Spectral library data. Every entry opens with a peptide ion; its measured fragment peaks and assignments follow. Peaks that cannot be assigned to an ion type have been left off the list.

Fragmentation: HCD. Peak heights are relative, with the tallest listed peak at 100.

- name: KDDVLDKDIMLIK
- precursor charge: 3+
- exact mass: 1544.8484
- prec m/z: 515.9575
m/z,norm. int.,Annotation
129.102,100,y1-H2O
130.086,36,y1-NH3
147.113,44,y1
226.119,9,b2-H2O
244.129,9,b2
260.197,9,y2
360.160,8,internal DIM
510.280,70,p-NH3^3
686.337,16,b6
732.434,30,y6
//
Estimated confidence: almost certain